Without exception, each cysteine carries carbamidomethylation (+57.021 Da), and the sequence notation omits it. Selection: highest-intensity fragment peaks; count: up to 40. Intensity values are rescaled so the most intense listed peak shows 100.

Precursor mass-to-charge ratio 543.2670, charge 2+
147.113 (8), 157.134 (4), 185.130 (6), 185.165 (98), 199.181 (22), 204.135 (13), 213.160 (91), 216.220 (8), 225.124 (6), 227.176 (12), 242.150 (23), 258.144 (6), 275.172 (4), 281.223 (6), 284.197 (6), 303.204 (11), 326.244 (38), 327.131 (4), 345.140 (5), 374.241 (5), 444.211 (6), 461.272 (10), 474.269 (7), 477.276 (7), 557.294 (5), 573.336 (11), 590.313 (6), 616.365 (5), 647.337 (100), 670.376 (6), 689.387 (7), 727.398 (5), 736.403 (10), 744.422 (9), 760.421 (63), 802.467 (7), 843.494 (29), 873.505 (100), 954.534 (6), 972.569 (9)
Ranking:
1. DSFYVALDR (0.90)
Elemental formula: C49H72N12O16; Backbone bonds with an ion: 3 of 8; Neutral mass: 1084.519 Da
Fragment annotation: 474.269 = y4, 573.336 = y5, 736.403 = y6
Probably mixed in: LVLLGESAVGK (2+), giving 147.113 = y1, 204.135 = y2, 213.160 = b2, 303.204 = y3, 326.244 = b3, 374.241 = y4, 461.272 = y5, 590.313 = y6, 647.337 = y7, 760.421 = y8, 873.505 = y9, 972.569 = y10

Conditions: Sample: Bos taurus. Proteolytic enzyme: trypsin. Mass spectrometer: Q Exactive. Fragmentation method: HCD.